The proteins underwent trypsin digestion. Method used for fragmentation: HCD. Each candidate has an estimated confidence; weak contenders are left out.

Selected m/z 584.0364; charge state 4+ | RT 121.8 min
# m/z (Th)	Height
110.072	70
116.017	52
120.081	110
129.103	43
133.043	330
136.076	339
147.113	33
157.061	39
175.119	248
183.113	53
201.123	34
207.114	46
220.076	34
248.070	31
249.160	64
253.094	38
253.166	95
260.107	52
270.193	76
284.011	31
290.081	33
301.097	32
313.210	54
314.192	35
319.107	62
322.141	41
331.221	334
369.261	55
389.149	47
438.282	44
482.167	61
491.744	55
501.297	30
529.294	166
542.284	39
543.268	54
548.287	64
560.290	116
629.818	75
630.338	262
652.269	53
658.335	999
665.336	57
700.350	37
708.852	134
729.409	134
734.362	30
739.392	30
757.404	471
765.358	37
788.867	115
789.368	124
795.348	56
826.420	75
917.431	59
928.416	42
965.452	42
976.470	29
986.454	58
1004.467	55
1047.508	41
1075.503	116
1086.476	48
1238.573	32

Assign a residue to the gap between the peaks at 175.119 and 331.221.
Gap of 156.102 observed, consistent with residue mass 156.101 for arginine (R).

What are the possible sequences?
LRVC(+57.02)EVC(+57.02)SAYLGLHDNDRR (almost certain)

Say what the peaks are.
- 110.072: Imm-H
- 133.043: Imm-C(cam)
- 136.076: Imm-Y
- 175.119: y1
- 220.076: internal-C(+57.02)S-CO
- 248.070: internal-C(+57.02)S
- 253.094: internal-HD
- 253.166: b2-NH3
- 260.107: internal-VC(+57.02)
- 270.193: b2
- 290.081: internal-C(+57.02)E
- 301.097: internal-C(+57.02)SA-H2O
- 313.210: y2-H2O
- 314.192: y2-NH3
- 319.107: internal-C(+57.02)SA
- 322.141: internal-SAY
- 331.221: y2
- 369.261: b3
- 389.149: internal-VC(+57.02)E
- 482.167: internal-C(+57.02)SAY
- 491.744: y8 2+
- 501.297: a4
- 529.294: b4
- 542.284: y4-H2O
- 543.268: y4-NH3
- 548.287: y9 2+
- 560.290: y4
- 629.818: y10 2+
- 630.338: a5
- 658.335: b5
- 665.336: y11 2+
- 708.852: y12 2+
- 729.409: a6
- 739.392: b6-H2O
- 757.404: b6
- 788.867: y13 2+
- 789.368: y13 2+ isotope
- 795.348: y6-NH3
- 917.431: b7
- 965.452: y8-NH3
- 976.470: a8
- 986.454: b8-H2O
- 1004.467: b8
- 1047.508: a9
- 1075.503: b9
- 1238.573: b10

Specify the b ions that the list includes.
b2, b3, b4, b5, b6, b7, b8, b9 and b10.

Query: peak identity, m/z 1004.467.
The peak at m/z 1004.467 is the ion b8, which here means the first 8 residues (LRVCEVCS), charge 1+.